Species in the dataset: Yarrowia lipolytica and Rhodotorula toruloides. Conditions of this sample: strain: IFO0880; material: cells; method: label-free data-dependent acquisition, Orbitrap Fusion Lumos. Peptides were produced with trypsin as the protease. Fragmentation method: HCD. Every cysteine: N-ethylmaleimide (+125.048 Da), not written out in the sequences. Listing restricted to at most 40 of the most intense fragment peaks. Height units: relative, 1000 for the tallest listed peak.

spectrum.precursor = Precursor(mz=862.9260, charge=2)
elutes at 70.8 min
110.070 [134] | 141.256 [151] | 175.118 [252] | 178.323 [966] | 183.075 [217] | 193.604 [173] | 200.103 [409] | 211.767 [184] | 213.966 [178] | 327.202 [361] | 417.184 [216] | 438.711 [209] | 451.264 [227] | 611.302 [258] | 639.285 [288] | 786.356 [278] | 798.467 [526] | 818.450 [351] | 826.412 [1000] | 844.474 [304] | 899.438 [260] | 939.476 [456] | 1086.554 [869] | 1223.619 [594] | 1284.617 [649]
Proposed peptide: LMEQHFLPYDYLR 99%
Formula: C81H117N19O21S
Calculated mass: 1723.8392 Da
Error: -1.0 ppm
Share of listed intensity explained: 46%
Neutral mass: 1723.837 Da
Order taken from the database: L1-Q4, P8-D10, Y11-L12
Matched peaks: imm H = 110.07, y1 = 175.12, y3 = 451.26, b5 = 639.29, b6 = 786.36, y6 = 826.41, b7 = 899.44, y7 = 939.48, y8 = 1086.55, y9 = 1223.62